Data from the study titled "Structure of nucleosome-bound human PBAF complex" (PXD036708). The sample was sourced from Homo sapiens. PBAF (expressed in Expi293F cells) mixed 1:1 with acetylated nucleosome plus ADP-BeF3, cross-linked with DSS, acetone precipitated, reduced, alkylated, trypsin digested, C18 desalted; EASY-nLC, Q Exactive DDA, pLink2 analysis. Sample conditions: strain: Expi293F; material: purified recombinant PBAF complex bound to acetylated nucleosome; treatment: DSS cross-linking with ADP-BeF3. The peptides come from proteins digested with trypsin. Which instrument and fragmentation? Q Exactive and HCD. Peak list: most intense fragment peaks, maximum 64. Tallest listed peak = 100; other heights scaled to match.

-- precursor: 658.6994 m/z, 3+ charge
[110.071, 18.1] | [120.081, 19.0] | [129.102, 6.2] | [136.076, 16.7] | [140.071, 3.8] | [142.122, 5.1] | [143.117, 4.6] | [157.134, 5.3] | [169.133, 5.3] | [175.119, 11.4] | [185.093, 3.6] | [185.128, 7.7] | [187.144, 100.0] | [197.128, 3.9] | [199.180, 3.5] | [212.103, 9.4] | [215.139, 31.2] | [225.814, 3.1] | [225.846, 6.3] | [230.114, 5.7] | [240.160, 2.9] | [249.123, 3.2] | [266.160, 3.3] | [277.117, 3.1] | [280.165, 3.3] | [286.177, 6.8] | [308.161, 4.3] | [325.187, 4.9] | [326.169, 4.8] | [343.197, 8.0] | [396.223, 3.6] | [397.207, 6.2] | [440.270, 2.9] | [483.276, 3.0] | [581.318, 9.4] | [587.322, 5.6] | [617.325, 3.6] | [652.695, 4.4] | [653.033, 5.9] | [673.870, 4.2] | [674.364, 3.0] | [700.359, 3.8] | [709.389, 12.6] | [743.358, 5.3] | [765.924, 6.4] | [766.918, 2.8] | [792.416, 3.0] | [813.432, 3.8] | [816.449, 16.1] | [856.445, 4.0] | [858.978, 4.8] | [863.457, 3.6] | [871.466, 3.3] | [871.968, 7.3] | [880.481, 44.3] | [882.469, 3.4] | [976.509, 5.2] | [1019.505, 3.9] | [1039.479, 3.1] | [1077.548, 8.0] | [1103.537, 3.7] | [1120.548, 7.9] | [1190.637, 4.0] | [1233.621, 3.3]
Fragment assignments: 110.071 (imm(H)), 136.076 (imm(Y)), 157.134 (int(IA-28)), 175.119 (y1), 185.128 (int(IA)), 187.144 (a2), 197.128 (b2-18), 212.103 (int(QT-18)), 215.139 (b2), 230.114 (int(QT)), 286.177 (int(TIA)), 325.187 (b3-18), 326.169 (b3-17), 343.197 (b3), 483.276 (y3), 587.322 (y14^3), 617.325 (y9^2), 652.695 (precursor-18^3), 653.033 (precursor-17^3), 673.870 (y10^2), 709.389 (y11^2), 743.358 (y5), 765.924 (y12^2), 816.449 (y13^2), 856.445 (y6), 871.466 (y14-18^2), 871.968 (y14-17^2), 880.481 (y14^2), 1019.505 (y7), 1103.537 (y8-17), 1120.548 (y8), 1233.621 (y9)
Call: TIQTIALITYLMEHK(carb)R (prob. 0.70)
Precursor neutral mass: 1973.076 Da